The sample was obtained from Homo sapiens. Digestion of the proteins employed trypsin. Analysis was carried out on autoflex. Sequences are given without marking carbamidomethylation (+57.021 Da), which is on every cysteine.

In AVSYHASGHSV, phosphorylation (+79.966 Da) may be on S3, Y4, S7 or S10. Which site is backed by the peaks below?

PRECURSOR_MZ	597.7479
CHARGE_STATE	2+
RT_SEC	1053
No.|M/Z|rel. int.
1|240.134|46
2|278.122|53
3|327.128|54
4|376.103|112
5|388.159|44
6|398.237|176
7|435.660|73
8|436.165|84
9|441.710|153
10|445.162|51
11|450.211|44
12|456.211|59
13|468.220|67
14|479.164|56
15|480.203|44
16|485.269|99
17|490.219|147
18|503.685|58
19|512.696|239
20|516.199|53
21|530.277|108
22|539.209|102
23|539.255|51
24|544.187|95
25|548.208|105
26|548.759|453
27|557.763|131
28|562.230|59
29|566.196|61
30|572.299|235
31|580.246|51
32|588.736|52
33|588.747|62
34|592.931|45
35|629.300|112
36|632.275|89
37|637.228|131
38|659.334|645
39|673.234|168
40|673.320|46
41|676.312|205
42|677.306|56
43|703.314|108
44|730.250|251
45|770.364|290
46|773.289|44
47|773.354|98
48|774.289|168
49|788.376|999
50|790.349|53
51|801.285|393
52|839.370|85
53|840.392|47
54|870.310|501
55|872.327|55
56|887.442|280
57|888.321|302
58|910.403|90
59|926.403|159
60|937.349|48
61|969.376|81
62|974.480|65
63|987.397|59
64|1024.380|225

The signal assigned to y4 at 479.164, b8 at 773.354 and b9 at 910.403 is compatible with S10 and not with S7. A fit to b6 at 629.300, y6 at 637.228 and y7 at 774.289 is obtained with S10 and not with Y4. S10, not S3, is consistent with b6 at 629.300, y6 at 637.228 and y7 at 774.289. AVSYHASGHS(ph)V, modified at S10.

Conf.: very high
Assignments:
m/z 548.759: prec-H3PO4++
m/z 512.696: y9++
m/z 1024.380: y9
m/z 676.312: y7-H3PO4
m/z 774.289: y7
m/z 926.403: y9-H3PO4
m/z 490.219: b10-H3PO4++
m/z 637.228: y6
m/z 629.300: b6
m/z 539.209: b10++
m/z 773.354: b8
m/z 910.403: b9
m/z 839.370: y8-H3PO4
m/z 468.220: y5-H3PO4
m/z 588.747: prec-H2O++
m/z 566.196: y5
m/z 562.230: y10++
m/z 503.685: y9-H2O++
m/z 479.164: y4
m/z 539.255: y6-H3PO4
m/z 937.349: y8
m/z 240.134: b3-H2O
m/z 388.159: int(SYH)